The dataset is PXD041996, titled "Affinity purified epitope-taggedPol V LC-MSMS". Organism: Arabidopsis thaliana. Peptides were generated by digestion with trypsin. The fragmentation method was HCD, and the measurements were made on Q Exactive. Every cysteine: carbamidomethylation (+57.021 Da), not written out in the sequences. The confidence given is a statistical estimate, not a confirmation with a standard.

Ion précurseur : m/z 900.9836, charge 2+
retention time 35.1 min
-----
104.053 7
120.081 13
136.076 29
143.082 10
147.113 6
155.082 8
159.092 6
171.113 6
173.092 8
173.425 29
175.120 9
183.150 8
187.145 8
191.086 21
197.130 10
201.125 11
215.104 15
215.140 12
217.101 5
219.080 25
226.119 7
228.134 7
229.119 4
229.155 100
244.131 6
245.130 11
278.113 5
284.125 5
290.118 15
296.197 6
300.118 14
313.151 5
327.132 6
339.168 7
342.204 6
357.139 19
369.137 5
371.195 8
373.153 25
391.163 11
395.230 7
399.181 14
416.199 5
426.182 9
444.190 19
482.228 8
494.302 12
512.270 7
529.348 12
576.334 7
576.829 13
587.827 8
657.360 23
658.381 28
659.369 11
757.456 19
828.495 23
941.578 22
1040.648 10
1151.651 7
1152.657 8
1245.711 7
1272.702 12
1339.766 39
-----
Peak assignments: y1 (175.120) | y4 (529.348) | y5 (658.381) | y6 (757.456) | y7 (828.495) | y8 (941.578) | y9 (1040.648) | y12 (1339.766) | b2 (219.080) | b3 (290.118) | b4 (391.163) | b4-H2O (373.153) | b5-H2O (444.190) | a2 (191.086) | ATA-H2O internal (226.119) | ATA internal (244.131) | PSD internal (300.118) | VEL internal (342.204) | PSDVL internal (512.270) | M immonium (104.053)
Peptide matches:
1) SMATAPSDVLAVELLQR	high
Mods: none | Elemental formula: C77H133N21O26S | Calculated mass: 1799.9451 Da | Cleavages seen: 11 of 16 | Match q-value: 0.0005 | Cleavage: one end was not made by the enzyme | Residues the ladder does not order: S1-M2, P6-D8, L14-Q16